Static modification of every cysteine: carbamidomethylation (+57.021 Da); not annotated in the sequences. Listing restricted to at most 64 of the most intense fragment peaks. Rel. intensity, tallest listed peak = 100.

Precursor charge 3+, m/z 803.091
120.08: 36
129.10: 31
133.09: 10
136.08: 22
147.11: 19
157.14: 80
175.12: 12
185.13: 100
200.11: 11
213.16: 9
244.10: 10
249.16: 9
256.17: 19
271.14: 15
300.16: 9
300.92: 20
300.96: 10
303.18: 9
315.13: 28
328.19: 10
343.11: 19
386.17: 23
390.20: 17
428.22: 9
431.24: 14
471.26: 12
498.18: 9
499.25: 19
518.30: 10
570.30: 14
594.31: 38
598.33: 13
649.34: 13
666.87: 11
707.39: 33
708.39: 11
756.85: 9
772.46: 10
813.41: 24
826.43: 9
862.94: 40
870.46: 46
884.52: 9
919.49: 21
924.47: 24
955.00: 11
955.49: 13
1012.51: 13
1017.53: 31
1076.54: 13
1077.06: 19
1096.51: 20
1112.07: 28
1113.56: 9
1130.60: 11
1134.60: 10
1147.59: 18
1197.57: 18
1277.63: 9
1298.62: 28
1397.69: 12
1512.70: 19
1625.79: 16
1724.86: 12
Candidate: IAAGADAIVLDVTTGDGAFMKNEK 0.99
Modified residues: none
Molecular formula: C104H171N27O36S
Theoretical neutral mass: 2406.2101 Da
Matched intensity: 64%
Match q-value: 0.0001
Observed mass: 2406.251 Da
Residues the ladder does not order: G4-A5, G15-D16, G17-F19, N22-E23
Identified fragments: 147.11 = y1; 390.20 = y3; 518.30 = y4; 649.34 = y5; 924.47 = y8; 1096.51 = y10; 1197.57 = y11; 1298.62 = y12; 1397.69 = y13; 1512.70 = y14; 756.85 = y14^2+; 1625.79 = y15; 813.41 = y15^2+; 1724.86 = y16; 862.94 = y16^2+; 919.49 = y17^2+; 955.00 = y18^2+; 1012.51 = y19^2+; 1076.54 = y21^2+; 1112.07 = y22^2+; 1147.59 = y23^2+; 185.13 = b2; 256.17 = b3; 499.25 = b6; 570.30 = b7; 129.10 = y1-H2O; 157.14 = a2; 471.26 = a6; 200.11 = internal AAG; 213.16 = internal IV; 244.10 = internal NE; 271.14 = internal AAGA; 300.16 = internal DAI; 315.13 = internal AGAD; 328.19 = internal VLD; 120.08 = immonium F

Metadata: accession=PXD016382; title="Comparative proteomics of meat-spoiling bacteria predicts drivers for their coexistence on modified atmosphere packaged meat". Recorded for this sample: material: bacterial cells; medium: meat simulation medium; time: exponential growth phase. Digested with trypsin. Fragmentation by HCD; spectra measured on Q Exactive HF-X.